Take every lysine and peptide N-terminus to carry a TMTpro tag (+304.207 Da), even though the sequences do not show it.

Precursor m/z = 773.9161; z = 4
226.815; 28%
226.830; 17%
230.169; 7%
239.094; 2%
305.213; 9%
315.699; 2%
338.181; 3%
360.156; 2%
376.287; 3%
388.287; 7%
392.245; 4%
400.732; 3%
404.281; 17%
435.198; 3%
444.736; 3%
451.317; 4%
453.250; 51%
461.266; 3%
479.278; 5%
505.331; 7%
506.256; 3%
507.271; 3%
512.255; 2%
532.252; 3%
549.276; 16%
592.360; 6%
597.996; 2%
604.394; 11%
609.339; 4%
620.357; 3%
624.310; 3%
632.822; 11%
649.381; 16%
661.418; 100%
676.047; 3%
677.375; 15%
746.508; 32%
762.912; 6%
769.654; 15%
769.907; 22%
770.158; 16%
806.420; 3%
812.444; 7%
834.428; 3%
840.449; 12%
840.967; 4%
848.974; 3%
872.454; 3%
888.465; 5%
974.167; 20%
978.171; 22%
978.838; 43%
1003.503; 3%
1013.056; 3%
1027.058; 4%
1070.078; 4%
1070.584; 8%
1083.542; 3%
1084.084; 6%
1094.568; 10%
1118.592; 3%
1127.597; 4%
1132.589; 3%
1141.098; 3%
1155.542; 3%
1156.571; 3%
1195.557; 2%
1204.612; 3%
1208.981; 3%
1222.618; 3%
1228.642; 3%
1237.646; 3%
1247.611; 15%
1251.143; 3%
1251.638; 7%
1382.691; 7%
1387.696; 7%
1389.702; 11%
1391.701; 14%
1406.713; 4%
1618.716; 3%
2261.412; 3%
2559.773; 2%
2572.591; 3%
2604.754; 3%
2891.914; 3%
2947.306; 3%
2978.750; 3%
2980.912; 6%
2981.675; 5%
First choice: SSLGYNGGS(fo)LQKPFDSIRPNYR [0.80]
Observed mass: 3091.635 Da
Fragment ions:
305.213 → cleaved tag
338.181 → y2+
360.156 → int. PFD
392.245 → b1+
435.198 → y3-NH3+
444.736 → y7-NH3++
453.250 → y7++
461.266 → b2-H2O+
479.278 → b2+
532.252 → y4-NH3+
549.276 → y4+
592.360 → b3+
624.310 → y10-NH3++
632.822 → y10++
649.381 → b4+
769.654 → prec-NH3++++
769.907 → prec-NH3++++ isotope
770.158 → prec-NH3++++ 2nd isotope
812.444 → b5+
834.428 → y19+++
848.974 → y11++
888.465 → y7-NH3+
1027.058 → y14++
1084.084 → y16++
1094.568 → b15++
1132.589 → y17-NH3++
1141.098 → y17++
1247.611 → y10-NH3+
1251.143 → y19++
1251.638 → y19++ isotope

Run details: The protein sample was treated with trypsin for digestion. Spectrometer: Orbitrap Fusion Lumos.